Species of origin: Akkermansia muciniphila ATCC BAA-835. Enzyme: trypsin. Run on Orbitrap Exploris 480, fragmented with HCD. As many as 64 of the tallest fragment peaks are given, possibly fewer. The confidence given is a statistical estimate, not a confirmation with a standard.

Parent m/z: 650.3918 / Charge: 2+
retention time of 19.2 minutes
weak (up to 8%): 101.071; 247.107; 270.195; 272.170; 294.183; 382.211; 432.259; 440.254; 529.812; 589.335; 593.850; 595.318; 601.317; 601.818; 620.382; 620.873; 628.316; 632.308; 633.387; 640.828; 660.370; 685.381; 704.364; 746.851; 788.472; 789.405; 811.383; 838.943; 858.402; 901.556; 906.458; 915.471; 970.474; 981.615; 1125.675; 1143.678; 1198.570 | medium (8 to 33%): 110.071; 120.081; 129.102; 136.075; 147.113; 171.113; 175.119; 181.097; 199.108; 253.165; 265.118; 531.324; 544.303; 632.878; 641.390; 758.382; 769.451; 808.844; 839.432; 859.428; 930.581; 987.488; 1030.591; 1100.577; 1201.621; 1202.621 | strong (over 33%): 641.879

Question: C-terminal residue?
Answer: R = arginine.

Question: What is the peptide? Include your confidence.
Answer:
#1 LRELKEVLSGR | 99%

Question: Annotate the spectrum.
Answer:
641.879	prec-NH3++
1030.591	y9+
175.119	y1+
641.390	prec-H2O++
531.324	y5+
253.165	b2-NH3+
769.451	b6+
270.195	b2+
901.556	y8+
660.370	y6+
788.472	y7+
1125.675	b10+
593.850	y10++
432.259	y4+
981.615	b8+
382.211	b3-NH3+
Apparently also in the isolation window: EYTDIKYETTDNGSIAK (3+), giving y1+ 147.113, y6+ 589.335, y7+ 704.364, y9+ 906.458, y11+ 1198.570